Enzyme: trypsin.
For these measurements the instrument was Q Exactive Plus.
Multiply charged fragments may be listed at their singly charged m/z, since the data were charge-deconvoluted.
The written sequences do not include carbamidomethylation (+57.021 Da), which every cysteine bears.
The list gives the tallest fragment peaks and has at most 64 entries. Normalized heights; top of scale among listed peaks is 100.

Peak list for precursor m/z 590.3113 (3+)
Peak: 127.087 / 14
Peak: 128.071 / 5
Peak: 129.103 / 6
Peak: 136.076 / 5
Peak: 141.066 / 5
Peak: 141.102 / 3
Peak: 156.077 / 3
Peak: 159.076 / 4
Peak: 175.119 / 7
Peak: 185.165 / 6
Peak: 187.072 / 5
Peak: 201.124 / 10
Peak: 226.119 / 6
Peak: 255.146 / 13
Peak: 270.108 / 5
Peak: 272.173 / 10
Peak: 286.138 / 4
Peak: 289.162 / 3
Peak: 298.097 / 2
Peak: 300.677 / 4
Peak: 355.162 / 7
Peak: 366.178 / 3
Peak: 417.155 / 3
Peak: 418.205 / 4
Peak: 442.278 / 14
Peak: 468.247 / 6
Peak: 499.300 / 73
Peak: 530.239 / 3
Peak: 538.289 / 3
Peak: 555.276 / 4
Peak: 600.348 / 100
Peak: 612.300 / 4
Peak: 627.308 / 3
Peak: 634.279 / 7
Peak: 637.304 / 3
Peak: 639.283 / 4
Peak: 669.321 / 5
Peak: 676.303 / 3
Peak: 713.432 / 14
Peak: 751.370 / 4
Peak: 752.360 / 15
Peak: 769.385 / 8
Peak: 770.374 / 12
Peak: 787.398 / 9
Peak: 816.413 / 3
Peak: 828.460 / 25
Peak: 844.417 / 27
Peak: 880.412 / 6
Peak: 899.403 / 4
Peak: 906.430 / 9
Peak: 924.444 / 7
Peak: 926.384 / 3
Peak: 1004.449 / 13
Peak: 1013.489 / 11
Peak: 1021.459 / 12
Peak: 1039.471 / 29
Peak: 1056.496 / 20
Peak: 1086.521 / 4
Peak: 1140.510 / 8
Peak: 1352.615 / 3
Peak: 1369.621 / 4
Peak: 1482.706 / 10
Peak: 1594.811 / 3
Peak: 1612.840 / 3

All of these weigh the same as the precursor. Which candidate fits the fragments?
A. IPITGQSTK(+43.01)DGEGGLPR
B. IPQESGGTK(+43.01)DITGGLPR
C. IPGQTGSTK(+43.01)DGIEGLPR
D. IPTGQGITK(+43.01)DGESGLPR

(B)
b and y ions with a match: 5 for A, 15 for B, 5 for C and 4 for D.

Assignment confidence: probable
Ion assignments: 175.119 is y1+, 272.173 is y2+, 442.278 is y4+, 499.300 is y5+, 600.348 is y6+, 300.677 is y6++, 713.432 is y7+, 828.460 is y8+, 468.247 is b4+, 555.276 is b5+, 612.300 is b6+, 669.321 is b7+, 770.374 is b8+, 1056.496 is b10+, 1594.811 is b16+, 255.146 is y2-NH3+, 752.360 is b8-H2O+, 924.444 is b9-NH3+, 1039.471 is b10-NH3+, 627.308 is b12-NH3++, 141.066 is int. GT-H2O, 159.076 is int. GT, 226.119 is int. PQ, 355.162 is int. PQE